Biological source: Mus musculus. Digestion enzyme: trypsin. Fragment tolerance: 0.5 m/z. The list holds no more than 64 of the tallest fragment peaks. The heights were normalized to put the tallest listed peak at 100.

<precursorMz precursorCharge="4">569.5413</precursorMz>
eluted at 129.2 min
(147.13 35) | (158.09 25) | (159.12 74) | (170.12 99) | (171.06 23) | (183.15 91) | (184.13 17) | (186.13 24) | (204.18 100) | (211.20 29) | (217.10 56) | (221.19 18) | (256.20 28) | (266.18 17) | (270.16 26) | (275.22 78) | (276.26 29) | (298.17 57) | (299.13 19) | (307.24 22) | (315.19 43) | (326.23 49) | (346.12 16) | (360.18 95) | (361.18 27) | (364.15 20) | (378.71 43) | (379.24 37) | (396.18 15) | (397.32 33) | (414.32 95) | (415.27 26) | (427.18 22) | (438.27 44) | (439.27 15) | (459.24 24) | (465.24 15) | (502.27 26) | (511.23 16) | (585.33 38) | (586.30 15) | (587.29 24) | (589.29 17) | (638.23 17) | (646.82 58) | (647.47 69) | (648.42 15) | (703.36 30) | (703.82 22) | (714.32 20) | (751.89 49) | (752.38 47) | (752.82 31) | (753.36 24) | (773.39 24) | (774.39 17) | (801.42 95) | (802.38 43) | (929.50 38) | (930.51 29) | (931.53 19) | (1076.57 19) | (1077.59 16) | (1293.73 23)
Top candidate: WKVPFDPLDTFKSEFYAGK 99%
Modifications: none
Elemental formula: C111H155N23O29
Theoretical neutral mass: 2274.1361 Da
Explained intensity: 49%
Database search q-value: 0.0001
Protein match: Serine protease inhibitor A3N (Serpina3n, Q91WP6)
Species: Mus musculus
Stretches of unproven order: W1-K2, F5-D6, D9-T10
Marked peaks:
147.13 → y1
204.18 → y2
275.22 → y3
438.27 → y4
585.33 → y5
714.32 → y6
801.42 → y7
929.50 → y8
465.24 → y8^2
1076.57 → y9
646.82 → y11^2
703.36 → y12^2
751.89 → y13^2
315.19 → b2
158.09 → b2^2
414.32 → b3
511.23 → b4
256.20 → b4^2
773.39 → b6
186.13 → y2-H2O
298.17 → b2-NH3
396.18 → b3-H2O
589.29 → y10^2 or y15^3
159.12 → imm W
415.27 → b3 13C
439.27 → y4 13C
586.30 → y5 13C
802.38 → y7 13C
1077.59 → y9 13C